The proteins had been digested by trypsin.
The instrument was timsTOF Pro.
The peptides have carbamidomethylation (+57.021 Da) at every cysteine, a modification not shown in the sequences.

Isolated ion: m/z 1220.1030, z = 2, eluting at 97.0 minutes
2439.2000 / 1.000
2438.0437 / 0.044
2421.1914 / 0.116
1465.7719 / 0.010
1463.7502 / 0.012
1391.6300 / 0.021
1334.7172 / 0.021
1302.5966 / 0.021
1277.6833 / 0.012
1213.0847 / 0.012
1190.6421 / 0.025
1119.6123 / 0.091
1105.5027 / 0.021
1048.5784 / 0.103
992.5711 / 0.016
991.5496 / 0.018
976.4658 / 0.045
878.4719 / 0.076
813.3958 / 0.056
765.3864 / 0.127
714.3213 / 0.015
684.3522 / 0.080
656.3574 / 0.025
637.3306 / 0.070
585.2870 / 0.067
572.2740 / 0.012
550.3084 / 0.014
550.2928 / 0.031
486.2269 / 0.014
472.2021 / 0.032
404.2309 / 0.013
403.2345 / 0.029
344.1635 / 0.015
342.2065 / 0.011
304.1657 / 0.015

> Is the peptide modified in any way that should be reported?
None.

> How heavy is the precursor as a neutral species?
2438.191 Da, the result of (m/z minus 1.00728) times 2.

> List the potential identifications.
{"GDAVELVEYEGSAAGLIQSFVER": "99%"}

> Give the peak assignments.
304.1657 y2, 403.2345 y3, 472.2021 b5, 550.2928 y4, 585.2870 b6, 637.3306 y5, 656.3574 a7, 684.3522 b7, 765.3864 y6, 813.3958 b8, 878.4719 y7, 976.4658 b9, 991.5496 y8, 1048.5784 y9, 1105.5027 b10, 1119.6123 y10, 1190.6421 y11, 1277.6833 y12, 1302.5966 b13-H2O, 1334.7172 y13, 1391.6300 b14, 1463.7502 y14, 2439.2000 precursor

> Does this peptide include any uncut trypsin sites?
None.

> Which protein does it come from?
Dipeptidyl peptidase 3 (A0A8C2KD24, Cyprinus carpio), residues 700 to 722 (other genes whose proteins hold it: 21).